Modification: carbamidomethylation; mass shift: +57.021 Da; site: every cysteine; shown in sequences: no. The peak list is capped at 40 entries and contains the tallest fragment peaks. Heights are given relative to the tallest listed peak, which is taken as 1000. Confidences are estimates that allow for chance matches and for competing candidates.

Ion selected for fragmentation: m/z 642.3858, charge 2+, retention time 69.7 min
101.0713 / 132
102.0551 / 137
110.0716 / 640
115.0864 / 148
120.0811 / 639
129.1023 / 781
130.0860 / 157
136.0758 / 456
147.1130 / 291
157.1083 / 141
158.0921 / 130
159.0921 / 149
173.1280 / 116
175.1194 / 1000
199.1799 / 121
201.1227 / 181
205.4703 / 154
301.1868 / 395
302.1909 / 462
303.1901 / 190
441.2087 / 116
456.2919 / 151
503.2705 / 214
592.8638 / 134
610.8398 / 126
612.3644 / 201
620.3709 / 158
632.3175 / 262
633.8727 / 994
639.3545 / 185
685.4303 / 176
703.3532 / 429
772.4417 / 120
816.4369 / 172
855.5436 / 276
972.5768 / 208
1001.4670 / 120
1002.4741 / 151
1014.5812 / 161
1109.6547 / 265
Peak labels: 175.1194 [y1+ +R]; 772.4417 [y6+]; 1014.5812 [y8+ +LE]; 972.5768 [b8+]; 1109.6547 [b9+ +H]; 157.1083 [y1-H2O+]; 158.0921 [y1-NH3+]; 633.8727 [p-NH3++]; 102.0551 [imm E]; 110.0716 [imm H]; 120.0811 [imm F]
First choice: RLLETLFVHR
Assignment confidence: 0.90
PTMs: none | Molecular formula: C59H98N18O14 | Precursor error: +4.7 ppm | Explained intensity: 40% | Bonds covered: 4 of 9 | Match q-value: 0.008 | Protein's organism: Homo sapiens | Measured neutral mass: 1282.757 Da | Residues whose order the peaks leave open: R1-L2, L3-E4, T5-V8

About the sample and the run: The sample analysed here came from Homo sapiens. The proteins underwent trypsin digestion. Spectra were acquired by HCD fragmentation; the instrument was Q Exactive HF.